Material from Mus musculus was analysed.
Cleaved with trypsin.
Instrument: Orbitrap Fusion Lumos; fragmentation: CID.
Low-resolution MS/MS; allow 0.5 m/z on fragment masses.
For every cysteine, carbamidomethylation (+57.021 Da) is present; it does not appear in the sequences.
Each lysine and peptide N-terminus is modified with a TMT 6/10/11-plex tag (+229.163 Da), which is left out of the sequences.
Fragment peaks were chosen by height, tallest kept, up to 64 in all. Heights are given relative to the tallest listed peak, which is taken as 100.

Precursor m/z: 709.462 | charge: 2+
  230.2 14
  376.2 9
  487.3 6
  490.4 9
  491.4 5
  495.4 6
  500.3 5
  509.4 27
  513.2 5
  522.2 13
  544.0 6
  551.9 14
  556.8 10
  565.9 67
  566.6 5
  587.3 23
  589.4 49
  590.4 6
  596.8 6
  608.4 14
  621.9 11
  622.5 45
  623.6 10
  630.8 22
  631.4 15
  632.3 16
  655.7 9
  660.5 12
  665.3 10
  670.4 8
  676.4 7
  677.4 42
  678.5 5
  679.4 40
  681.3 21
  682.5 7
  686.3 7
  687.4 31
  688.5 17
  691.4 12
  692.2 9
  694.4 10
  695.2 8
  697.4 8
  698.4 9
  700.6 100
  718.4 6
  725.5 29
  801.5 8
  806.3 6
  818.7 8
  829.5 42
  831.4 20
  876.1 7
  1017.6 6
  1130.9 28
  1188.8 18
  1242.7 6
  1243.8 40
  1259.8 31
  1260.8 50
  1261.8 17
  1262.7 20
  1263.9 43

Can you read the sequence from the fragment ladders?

Precursor record: m/z 709.462 | charge 2+ | neutral mass 1416.909 Da.

y series, reading in from the C-terminus, initial value water plus a proton (19.018):
y(n) 589.4: +570.4 = an unassigned stretch
y(n) 718.4: +129.0 = E
y(n) 831.4: +113.0 = L/I
Remainder from the last y ion to MH+: 586.5 = K(+229.16) with the terminal +229.16

The b ladder begins at 1.007 (a proton) and is read from the N-terminus:
b1 587.3: +586.3 = K(+229.16) with the terminal +229.16
b3 829.5: +242.2 = a gap, perhaps E + L/I, or N + Q
b5 1017.6: +188.1 = a gap, perhaps G + M, or S + T
b6 1130.9: +113.3 = L/I
b7 1243.8: +112.9 = L/I
Taking water and the last b ion from MH+ leaves 156.1 = R

So far the sequence reads KLE[188.1 Da]LLR, with masses in place of the unread parts. Read L as L or I.

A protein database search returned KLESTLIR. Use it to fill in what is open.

188.1 = ST (calculated 188.080)
Its calculated mass is 1416.907 Da, and the precursor gives 1416.909.

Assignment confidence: 0.98
Annotation:
509.4,b5 2+
565.9,b6 2+
587.3,b1
589.4,y5
590.4,y5 iso1
622.5,b7 2+
718.4,y6
801.5,a3
829.5,b3
831.4,y7
1017.6,b5
1130.9,b6
1243.8,b7